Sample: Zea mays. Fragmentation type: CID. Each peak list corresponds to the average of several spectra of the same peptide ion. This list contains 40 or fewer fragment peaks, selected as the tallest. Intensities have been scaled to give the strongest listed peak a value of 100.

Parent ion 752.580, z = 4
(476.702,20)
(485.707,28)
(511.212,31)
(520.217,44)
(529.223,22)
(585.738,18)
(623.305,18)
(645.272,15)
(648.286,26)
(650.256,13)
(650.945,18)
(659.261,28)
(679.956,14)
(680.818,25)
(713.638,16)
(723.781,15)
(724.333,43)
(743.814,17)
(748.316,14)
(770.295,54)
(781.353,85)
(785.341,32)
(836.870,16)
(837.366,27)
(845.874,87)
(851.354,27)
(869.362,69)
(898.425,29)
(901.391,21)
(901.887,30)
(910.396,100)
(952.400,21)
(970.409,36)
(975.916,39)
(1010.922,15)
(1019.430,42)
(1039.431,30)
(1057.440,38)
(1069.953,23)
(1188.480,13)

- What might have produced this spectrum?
  1) DGSSHQGTVTSMEENSDTFVLHSEQER (confidence 0.99)

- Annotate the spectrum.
  910.396 (y(15)++); 845.874 (y(14)++); 781.353 (y(13)++); 869.362 (b(9)); 770.295 (b(8)); 520.217 (b(11)-H2O++); 724.333 (y(12)++); 1019.430 (y(17)++); 975.916 (y(16)++); 1057.440 (b(11)); 970.409 (b(10)); 785.341 (y(6)); 901.887 (y(15)-NH3++); 1039.431 (b(11)-H2O); 898.425 (y(7)); 485.707 (b(10)++); 659.261 (b(13)++); 837.366 (y(14)-NH3++); 851.354 (b(9)-H2O); 648.286 (y(5)); 680.818 (y(11)++); 1069.953 (y(18)++); 529.223 (b(11)++); 901.391 (y(15)-H2O++); 952.400 (b(10)-H2O); 476.702 (b(10)-H2O++); 623.305 (y(10)++); 585.738 (b(12)-H2O++); 650.945 (y(16)+++); 836.870 (y(14)-H2O++); 713.638 (y(18)+++); 1010.922 (y(17)-NH3++); 723.781 (b(14)++); 748.316 (prec-NH3++++); 679.956 (y(17)+++); 1188.480 (b(12)); 650.256 (b(13)-H2O++)